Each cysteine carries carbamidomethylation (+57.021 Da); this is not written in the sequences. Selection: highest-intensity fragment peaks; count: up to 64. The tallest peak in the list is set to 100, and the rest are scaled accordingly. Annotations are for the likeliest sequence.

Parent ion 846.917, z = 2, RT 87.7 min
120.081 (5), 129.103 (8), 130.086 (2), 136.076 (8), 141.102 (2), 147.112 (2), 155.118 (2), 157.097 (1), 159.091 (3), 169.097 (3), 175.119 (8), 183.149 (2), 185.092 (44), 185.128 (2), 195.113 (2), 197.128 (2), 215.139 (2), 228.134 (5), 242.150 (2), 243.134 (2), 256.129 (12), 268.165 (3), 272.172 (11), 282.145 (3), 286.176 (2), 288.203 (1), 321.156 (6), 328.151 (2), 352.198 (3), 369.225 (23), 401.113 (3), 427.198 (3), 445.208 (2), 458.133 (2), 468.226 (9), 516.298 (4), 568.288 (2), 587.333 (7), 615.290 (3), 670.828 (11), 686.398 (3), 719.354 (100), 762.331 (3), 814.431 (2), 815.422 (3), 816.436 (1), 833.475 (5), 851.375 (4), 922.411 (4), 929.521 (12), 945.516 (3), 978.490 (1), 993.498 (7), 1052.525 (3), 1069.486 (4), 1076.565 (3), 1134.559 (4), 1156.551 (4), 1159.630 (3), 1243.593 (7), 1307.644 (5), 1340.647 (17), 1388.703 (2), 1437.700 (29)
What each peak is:
m/z 175.119: y1 +R
m/z 272.172: y2 +P
m/z 369.225: y3 +P
m/z 516.298: y4 +F
m/z 587.333: y5 +A
m/z 686.398: y6 +V
m/z 833.475: y7 +F
m/z 993.498: y8 +C
m/z 1243.593: y10 +SY
m/z 1340.647: y11 +P
m/z 670.828: y11++
m/z 1437.700: y12 +P
m/z 719.354: y12++
m/z 185.092: b2 +[+42.0106]-AA
m/z 256.129: b3 +A
m/z 352.198: y3-NH3
m/z 816.436: y7-NH3
m/z 157.097: a2
m/z 228.134: a3
m/z 141.102: int. AP-CO
m/z 169.097: int. AP
m/z 195.113: int. PP
m/z 282.145: int. PPS
m/z 445.208: int. PPSY
m/z 120.081: imm F
m/z 136.076: imm Y
Interpretation: [+42.0106]-AAAPPSYCFVAFPPR
Estimated probability: 99%
Not ruled out: none
Mods: acetylation on the N-terminus; Molecular formula: C80H113N19O20S; Calculated mass: 1691.8130 Da; Intensity explained: 72%; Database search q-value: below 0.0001; Protein match: Secernin-1 (SCRN1, Q12765)

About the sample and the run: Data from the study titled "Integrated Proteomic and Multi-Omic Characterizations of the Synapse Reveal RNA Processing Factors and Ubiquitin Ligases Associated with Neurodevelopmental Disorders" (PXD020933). Species in the dataset: Homo sapiens and Mus musculus. The study maps the composition of the excitatory synapse by proteomics of postsynaptic density (PSD) preparations from human iPSC-derived induced neurons and third-trimester fetal human cortex. It also maps the interactors of the neurodevelopmental disorder proteins CUL3 and DDX3X by immunoprecipitation from adult mouse cortex, with IgG as control. Recorded for this sample: strain: hiPSC-derived induced neurons; material: induced neurons; time: 3 weeks; extract: postsynaptic density fraction. Enzyme: trypsin. Spectra were acquired by HCD fragmentation; the instrument was Q Exactive.